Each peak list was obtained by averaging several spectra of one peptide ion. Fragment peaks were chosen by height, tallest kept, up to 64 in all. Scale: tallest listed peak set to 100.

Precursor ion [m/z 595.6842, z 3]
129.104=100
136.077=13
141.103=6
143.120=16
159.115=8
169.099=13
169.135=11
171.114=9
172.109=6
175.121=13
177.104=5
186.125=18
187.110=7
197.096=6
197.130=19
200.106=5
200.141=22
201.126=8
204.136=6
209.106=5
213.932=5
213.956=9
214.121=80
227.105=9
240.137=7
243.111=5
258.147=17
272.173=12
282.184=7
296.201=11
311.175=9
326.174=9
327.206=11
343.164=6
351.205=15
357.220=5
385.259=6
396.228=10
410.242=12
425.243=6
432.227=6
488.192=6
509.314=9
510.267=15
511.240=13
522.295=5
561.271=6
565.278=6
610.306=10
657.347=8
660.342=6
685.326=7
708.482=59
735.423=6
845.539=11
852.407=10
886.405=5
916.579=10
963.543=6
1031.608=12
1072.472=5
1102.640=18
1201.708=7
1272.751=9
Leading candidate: [Carbamidomethyl]-VGLSVAVADAHPLLIPR, 99%
Order not shown by the fragments: V1-G2, S4-V5, P12-L14
Fragment matches:
mz,ion
129.104,a1
143.120,int. GL-CO
159.115,int. SV-CO
169.099,int. SV-H2O
171.114,int. GL
175.121,y1
186.125,a2
187.110,int. SV
201.126,int. LS
209.106,int. AH
214.121,b2
240.137,int. GLS-H2O
258.147,int. GLS
272.173,y2
327.206,b3
357.220,int. GLSV
385.259,y3
396.228,b4-H2O
708.482,y6
845.539,y7
916.579,y8
1031.608,y9
1102.640,y10
1201.708,y11
1272.751,y12

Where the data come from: Species: Escherichia coli. MS2 fragmentation method: HCD.